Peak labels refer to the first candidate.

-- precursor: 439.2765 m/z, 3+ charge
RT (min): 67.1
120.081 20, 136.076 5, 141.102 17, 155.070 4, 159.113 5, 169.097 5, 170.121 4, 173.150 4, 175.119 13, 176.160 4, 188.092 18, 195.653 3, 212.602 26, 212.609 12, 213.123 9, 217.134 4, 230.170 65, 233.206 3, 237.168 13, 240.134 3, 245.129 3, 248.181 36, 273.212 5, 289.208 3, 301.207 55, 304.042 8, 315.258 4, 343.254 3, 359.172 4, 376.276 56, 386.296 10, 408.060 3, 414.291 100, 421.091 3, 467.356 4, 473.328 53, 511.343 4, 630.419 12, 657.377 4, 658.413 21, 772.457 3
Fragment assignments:
| m/z | ion |
|---|---|
| 376.276 | y1 +K[TMT6plex] |
| 473.328 | y2 +P |
| 237.168 | y2++ |
| 301.207 | b1 +[TMT6plex]-A |
| 414.291 | b2 +L |
| 511.343 | b3 +P |
| 658.413 | b4 +F |
| 772.457 | b5 +N |
| 273.212 | a1 |
| 386.296 | a2 |
| 630.419 | a4 |
| 141.102 | int AP-CO |
| 169.097 | int AP |
| 217.134 | int PF-CO |
| 245.129 | int PF |
| 359.172 | int PFN |
| 120.081 | F immonium |
| 230.170 | whole tag |
Possible peptides: {"[TMT6plex]-ALPFNAPK[TMT6plex]": "99%"}
Molecular formula: C57[13C]8H104N12[15N]2O14; Theoretical neutral mass: 1314.8066 Da; Precursor mass error: +0.8 ppm; Share of listed intensity explained: 71%; Bond coverage: 7 of 7; Protein match: Coiled-coil domain-containing protein 124 (Ccdc124, Q9D8X2); Protein positions: 210-217; Neutral mass: 1314.808 Da; Residues the ladder does not order: none

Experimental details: The material is from Mus musculus. Enzymatic digestion was performed using trypsin. These spectra were measured on Q Exactive HF.